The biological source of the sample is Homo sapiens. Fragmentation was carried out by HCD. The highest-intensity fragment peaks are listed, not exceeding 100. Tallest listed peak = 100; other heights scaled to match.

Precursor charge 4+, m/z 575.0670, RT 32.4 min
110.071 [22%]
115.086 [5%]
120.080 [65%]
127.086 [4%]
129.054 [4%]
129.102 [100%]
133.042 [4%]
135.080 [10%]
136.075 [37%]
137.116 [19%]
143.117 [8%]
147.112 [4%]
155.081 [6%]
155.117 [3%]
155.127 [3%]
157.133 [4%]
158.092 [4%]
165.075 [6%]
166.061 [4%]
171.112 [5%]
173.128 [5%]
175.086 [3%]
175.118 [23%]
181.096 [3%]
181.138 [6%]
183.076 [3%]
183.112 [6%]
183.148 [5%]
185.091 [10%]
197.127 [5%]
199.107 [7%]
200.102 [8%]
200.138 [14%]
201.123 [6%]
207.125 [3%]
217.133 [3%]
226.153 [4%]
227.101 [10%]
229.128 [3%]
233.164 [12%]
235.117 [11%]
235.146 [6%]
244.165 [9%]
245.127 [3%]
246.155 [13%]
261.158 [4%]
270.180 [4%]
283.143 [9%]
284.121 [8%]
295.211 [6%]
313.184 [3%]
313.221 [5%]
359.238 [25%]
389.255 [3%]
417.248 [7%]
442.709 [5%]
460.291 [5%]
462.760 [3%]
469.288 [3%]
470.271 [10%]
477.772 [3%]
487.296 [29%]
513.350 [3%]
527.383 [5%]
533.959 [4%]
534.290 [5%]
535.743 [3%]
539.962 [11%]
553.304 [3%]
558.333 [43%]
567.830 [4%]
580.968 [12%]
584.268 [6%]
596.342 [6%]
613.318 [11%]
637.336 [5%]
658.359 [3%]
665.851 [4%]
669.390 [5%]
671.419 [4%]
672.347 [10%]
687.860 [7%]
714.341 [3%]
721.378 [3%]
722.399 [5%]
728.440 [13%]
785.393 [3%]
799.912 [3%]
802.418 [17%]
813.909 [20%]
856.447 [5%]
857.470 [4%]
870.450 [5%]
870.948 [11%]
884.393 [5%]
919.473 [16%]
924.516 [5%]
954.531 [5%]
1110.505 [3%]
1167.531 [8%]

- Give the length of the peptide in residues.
  20 amino acid residues.

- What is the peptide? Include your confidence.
  AKLFPHC[+57.0215]GRLYPEGLAQLAR
Match confidence: confident

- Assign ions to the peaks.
  110.071 H immonium
120.080 F immonium
133.042 C(cam) immonium
136.075 Y immonium
143.117 GL-CO internal
158.092 y1-NH3
171.112 GL internal
175.118 y1
183.112 b2-NH3
199.107 PE-CO internal
200.102 AQ internal
200.138 b2
217.133 FP-CO internal
227.101 PE internal
229.128 y2-NH3
233.164 LF-CO internal
235.117 PH internal
245.127 FP internal
246.155 y2
261.158 LF internal
284.121 PEG internal
295.211 b3-H2O
313.184 LAQ internal
313.221 b3
359.238 y3
389.255 KLF internal
460.291 b4
469.288 y4-H2O
470.271 y4-NH3
477.772 y9++
487.296 y4
558.333 y5
580.968 y15+++
613.318 y16+++
671.419 y6
672.347 b11++
722.399 y13++
728.440 y7
785.393 b13++
802.418 y14++
813.909 b14++
870.450 b15++
870.948 y15++
919.473 y16++
954.531 y9